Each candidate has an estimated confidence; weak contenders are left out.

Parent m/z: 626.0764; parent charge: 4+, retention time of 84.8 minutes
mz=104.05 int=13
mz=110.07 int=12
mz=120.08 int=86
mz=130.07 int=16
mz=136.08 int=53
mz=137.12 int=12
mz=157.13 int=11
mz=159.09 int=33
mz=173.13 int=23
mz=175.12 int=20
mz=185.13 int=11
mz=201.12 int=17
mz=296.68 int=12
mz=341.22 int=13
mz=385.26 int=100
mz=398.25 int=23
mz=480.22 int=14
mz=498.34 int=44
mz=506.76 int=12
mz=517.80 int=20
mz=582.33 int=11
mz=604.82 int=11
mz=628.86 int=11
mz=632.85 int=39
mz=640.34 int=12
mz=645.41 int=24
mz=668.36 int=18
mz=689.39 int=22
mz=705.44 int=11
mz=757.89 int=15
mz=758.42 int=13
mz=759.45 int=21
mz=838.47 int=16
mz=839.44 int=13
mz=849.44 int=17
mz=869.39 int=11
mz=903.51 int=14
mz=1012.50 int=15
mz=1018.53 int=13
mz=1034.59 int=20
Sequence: LRQPPPC[Carbamidomethyl]YLTAWDGSNFLPLR
Certainty: 99%
Chemical formula: C115H173N31O30S; Mass error: +3.2 ppm; Bonds covered: 11 of 20; From protein: Guanine nucleotide-exchange factor SEC12 (PREB, Q9HCU5); Location: 274-294; Taxon: Homo sapiens; Neutral mass: 2500.276 Da
Peak annotations:
mz,ion
120.08,immonium F
136.08,immonium Y
159.09,immonium W
175.12,y1
296.68,b5^2
385.26,y3
398.25,b3
498.34,y4
506.76,b8^2
604.82,b10-H2O^2
640.34,b11-H2O^2
645.41,y5
759.45,y6
849.44,b7
903.51,y8
1012.50,b8
1018.53,y9

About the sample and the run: Taxon: Homo sapiens. Experimental condition: extract: whole proteome; method: triplex SILAC (light/medium/heavy), basic reversed-phase fractionation, Q Exactive; silac mix: light lenalidomide 1 uM, medium lenalidomide 10 uM, heavy DMSO; fraction: 04. The sample was digested using trypsin. Precursor fragmentation: HCD.